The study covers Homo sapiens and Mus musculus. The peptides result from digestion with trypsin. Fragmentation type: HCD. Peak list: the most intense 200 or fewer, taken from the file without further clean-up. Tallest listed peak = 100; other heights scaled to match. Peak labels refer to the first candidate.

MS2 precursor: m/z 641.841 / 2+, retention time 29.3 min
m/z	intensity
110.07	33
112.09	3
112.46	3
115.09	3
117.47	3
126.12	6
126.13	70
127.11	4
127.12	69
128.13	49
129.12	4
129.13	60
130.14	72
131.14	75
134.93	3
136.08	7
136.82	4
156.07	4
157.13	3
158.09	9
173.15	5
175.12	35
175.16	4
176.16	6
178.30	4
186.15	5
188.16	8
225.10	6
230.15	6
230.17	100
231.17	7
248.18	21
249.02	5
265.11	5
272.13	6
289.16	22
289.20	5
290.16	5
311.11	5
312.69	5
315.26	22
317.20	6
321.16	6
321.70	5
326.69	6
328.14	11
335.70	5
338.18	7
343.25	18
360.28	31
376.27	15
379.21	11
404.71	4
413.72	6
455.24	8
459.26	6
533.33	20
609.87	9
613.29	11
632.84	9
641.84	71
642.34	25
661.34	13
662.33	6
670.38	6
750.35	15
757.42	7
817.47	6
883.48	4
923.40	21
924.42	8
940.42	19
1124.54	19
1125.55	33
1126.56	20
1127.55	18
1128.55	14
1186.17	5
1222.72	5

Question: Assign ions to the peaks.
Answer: 175.12 y1, 338.18 y2, 613.29 y5, 750.35 y6, 940.42 y7, 343.25 b1, 533.33 b2, 670.38 b3, 757.42 b4, 379.21 b4++, 158.09 y1-NH3, 321.16 y2-NH3, 923.40 y7-NH3, 413.72 b5-H2O++, 315.26 a1, 632.84 prec-H2O++, 641.84 prec++, 110.07 imm H, 112.09 imm R-NH3, 136.08 imm Y, 230.17 intact tag, 126.12 tag reporter, 126.13 tag reporter, 127.12 tag reporter, 128.13 tag reporter, 129.13 tag reporter, 130.14 tag reporter, 131.14 tag reporter, 231.17 intact tag isotope, 642.34 prec++ isotope

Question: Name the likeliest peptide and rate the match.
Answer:
1) (+229.16)-IW(+3.99)HSSTYR (90%)

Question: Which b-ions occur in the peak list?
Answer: b1, b2, b3 and b4.

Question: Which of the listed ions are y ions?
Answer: y1, y2, y5, y6 and y7.

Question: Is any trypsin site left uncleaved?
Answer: Zero.